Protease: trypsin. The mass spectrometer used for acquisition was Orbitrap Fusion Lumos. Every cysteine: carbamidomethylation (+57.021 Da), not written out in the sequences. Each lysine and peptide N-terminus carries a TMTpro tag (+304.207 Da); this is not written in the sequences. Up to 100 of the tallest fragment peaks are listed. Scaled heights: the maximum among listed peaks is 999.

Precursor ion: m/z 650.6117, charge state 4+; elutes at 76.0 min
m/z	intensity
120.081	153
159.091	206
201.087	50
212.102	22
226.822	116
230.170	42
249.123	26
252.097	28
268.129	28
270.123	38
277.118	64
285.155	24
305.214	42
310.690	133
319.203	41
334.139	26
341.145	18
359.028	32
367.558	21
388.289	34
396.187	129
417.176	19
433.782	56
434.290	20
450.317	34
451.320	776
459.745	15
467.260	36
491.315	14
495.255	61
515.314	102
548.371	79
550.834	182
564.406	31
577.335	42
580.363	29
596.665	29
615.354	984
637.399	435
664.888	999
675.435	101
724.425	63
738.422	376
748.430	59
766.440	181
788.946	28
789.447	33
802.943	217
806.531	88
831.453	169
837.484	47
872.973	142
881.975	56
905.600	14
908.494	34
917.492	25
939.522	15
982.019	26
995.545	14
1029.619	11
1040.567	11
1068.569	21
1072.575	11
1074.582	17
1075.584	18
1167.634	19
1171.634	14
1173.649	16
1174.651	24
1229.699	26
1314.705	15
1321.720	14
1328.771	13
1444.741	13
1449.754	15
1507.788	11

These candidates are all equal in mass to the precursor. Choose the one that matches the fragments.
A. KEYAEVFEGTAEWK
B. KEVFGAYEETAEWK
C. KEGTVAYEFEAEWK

Answer: A (KEYAEVFEGTAEWK). Count of matched b and y ions: 20 for A, 10 for B and 9 for C.

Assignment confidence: 0.99
Assigned peaks: 120.081 (F immonium), 159.091 (W immonium), 201.087 (int. AE), 249.123 (int. FE-CO), 277.118 (int. FE), 305.214 (intact tag), 310.690 (y2-NH3^2+), 319.203 (y2^2+), 334.139 (int. FEG), 433.782 (b2^2+), 434.290 (y1-NH3), 451.320 (y1), 515.314 (b3^2+), 550.834 (b4^2+), 615.354 (b5^2+), 637.399 (y2), 664.888 (b6^2+), 738.422 (b7^2+), 748.430 (y3-H2O), 766.440 (y3), 802.943 (b8^2+), 831.453 (b9^2+), 837.484 (y4), 872.973 (b10-H2O^2+), 881.975 (b10^2+), 908.494 (b11-H2O^2+), 917.492 (b11^2+), 982.019 (b12^2+), 995.545 (y6), 1029.619 (b3), 1229.699 (b5), 1328.771 (b6)